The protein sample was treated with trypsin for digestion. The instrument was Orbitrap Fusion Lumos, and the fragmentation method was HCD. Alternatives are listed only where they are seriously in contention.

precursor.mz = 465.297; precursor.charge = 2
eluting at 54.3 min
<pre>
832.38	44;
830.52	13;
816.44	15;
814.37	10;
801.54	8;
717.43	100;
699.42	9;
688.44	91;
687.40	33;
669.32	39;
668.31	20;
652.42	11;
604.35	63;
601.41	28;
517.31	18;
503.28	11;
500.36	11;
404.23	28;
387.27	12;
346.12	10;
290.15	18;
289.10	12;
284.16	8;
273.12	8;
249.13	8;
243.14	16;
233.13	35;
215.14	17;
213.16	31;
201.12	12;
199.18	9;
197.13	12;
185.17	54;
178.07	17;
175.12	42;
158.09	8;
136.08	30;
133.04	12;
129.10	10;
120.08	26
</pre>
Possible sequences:
1. VLLSLGATR (prob. 0.99)
Monoisotopic mass: 928.5706 Da; Bond coverage: 6 of 8; Precursor neutral mass: 928.579 Da; Order taken from the database: G6-T8
Ions assigned: y(1)-NH3 at 158.09, y(1) at 175.12, a(2) at 185.17, b(2) at 213.16, y(4) at 404.23, y(5) at 517.31, y(6) at 604.35, y(7)-H2O at 699.42, y(7) at 717.43, y(8) at 830.52